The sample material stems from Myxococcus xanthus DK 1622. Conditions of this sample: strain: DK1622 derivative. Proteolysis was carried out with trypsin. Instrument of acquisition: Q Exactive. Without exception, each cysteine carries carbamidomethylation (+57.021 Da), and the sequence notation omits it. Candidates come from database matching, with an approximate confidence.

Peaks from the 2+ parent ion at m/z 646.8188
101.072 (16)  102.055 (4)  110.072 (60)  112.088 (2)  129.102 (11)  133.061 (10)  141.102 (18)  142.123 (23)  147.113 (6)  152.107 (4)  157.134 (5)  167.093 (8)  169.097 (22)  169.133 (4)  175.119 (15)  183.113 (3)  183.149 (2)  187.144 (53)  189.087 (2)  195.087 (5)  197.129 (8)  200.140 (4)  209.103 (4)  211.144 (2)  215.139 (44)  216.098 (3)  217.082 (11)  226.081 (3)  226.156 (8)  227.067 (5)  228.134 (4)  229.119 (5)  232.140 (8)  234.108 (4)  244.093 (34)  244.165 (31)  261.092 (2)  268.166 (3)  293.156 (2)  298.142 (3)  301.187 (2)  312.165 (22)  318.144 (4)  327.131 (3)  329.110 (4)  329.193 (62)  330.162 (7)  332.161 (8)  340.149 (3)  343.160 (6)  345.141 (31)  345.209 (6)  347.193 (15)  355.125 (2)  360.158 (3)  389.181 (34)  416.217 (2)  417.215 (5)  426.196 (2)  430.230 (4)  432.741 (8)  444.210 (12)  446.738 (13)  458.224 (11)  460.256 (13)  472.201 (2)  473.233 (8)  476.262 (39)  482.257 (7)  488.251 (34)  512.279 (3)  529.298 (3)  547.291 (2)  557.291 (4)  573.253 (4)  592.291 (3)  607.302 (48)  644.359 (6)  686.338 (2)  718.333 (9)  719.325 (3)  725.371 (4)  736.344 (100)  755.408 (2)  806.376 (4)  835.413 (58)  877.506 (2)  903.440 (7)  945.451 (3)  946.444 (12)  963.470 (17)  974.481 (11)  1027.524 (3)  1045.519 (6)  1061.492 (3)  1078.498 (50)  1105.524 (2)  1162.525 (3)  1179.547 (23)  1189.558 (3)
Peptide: ITDQVEMFPGR (confident)
Modifications: none
Chemical formula: C56H89N15O18S
Monoisotopic mass: 1291.6231 Da
Bond coverage: 10 of 10
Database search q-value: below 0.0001
Precursor neutral mass: 1291.623 Da
Residues the ladder does not order: none
Matched peaks: immonium Q 101.072 | immonium E 102.055 | immonium R-17 112.088 | y1 175.119 | a2 187.144 | internal TD-28 189.087 | b2-18 197.129 | internal QV-28 200.140 | b2 215.139 | internal DQ-28 216.098 | internal TD 217.082 | internal QV 228.134 | internal VE 229.119 | y2 232.140 | internal DQ 244.093 | internal EM 261.092 | y3-17 312.165 | internal TDQ-18 327.131 | y3 329.193 | b3 330.162 | internal DQV 343.160 | internal TDQ 345.141 | y6-17^2 360.158 | a4 430.230 | internal TDQV 444.210 | b4 458.224 | internal DQVE 472.201 | y8-18^2 473.233 | y4 476.262 | a5 529.298 | b5 557.291 | y5 607.302 | b6 686.338 | y6-18 718.333 | y6-17 719.325 | y6 736.344 | y7 835.413 | y8 963.470 | b9 1061.492 | y9 1078.498 | y10-17 1162.525 | y10 1179.547